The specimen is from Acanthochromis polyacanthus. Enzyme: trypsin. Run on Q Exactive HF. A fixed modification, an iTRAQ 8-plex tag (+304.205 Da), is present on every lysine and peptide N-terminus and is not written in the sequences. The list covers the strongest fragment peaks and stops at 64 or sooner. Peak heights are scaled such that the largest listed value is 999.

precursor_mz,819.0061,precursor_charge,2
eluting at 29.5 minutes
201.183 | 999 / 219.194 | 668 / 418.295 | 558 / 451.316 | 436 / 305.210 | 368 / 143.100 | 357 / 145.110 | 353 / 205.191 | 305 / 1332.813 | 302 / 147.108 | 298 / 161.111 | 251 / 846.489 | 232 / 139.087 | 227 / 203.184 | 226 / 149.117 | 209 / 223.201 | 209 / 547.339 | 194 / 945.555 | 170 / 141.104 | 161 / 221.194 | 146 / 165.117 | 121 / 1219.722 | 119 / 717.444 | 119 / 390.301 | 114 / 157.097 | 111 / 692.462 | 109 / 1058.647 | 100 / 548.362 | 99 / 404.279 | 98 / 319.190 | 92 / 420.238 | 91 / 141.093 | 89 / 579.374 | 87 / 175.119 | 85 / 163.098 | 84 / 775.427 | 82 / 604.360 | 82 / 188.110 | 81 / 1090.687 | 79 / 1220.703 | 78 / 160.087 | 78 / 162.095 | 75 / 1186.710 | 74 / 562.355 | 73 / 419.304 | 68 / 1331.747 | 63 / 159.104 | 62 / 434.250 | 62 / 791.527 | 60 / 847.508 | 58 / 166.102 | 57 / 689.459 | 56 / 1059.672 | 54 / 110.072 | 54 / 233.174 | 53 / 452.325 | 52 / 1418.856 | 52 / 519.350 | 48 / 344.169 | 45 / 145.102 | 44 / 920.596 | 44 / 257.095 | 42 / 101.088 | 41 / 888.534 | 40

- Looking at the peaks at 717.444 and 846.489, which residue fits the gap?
  The spacing of 129.045 matches glutamate (E), whose residue mass is 129.043.

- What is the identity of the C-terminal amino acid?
  That is lysine (K).

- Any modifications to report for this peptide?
  None.

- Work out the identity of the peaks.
  305.210 = whole tag, 390.301 = a1, 418.295 = b1, 451.316 = y1, 519.350 = a2, 547.339 = b2, 562.355 = y2-NH3, 579.374 = y2, 604.360 = b3, 692.462 = y3, 717.444 = b4, 791.527 = y4, 846.489 = b5, 945.555 = b6, 1058.647 = b7, 1090.687 = y7, 1186.710 = b8, 1219.722 = y8

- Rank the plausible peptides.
    IEGLEVLQK | 0.99

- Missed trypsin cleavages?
  No missed sites.

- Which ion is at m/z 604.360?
  At m/z 604.360 the ion is b3, which denotes the first 3 residues (IEG), charge 1+.

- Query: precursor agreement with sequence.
  Calculated m/z 819.0083 implies an error of -2.7 ppm.

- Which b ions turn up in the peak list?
  b1, b2, b3, b4, b5, b6, b7 and b8.